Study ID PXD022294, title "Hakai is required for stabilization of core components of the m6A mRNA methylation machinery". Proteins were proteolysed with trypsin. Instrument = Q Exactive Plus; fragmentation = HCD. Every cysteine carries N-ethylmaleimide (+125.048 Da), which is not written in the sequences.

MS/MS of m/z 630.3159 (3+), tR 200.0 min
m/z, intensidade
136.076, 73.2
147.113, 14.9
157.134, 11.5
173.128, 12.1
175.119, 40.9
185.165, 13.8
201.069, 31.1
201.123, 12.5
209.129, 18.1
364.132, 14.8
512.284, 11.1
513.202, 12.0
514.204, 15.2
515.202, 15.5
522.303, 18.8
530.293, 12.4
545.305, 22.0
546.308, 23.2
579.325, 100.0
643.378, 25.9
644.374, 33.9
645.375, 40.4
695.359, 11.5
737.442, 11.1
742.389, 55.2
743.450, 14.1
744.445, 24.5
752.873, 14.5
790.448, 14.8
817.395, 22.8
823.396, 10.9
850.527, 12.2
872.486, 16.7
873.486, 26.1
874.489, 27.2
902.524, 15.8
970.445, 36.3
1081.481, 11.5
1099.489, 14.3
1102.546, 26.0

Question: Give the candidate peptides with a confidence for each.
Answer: SSNKLLFECYGSLFR (0.99)

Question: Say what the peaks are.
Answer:
579.33  y5+
136.08  imm(Y)
742.39  y6+
175.12  y1+
970.45  y7+
643.38  b6+
522.30  y4+
790.45  b7+
1099.49  y8+
201.12  internal SL
530.29  b5+
173.13  internal SL-CO
1081.48  y8-H2O+
512.28  b5-H2O+

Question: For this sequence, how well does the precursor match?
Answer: Against the calculated m/z of 630.3136, the error is +3.7 ppm.

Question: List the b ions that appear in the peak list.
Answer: b5, b6 and b7.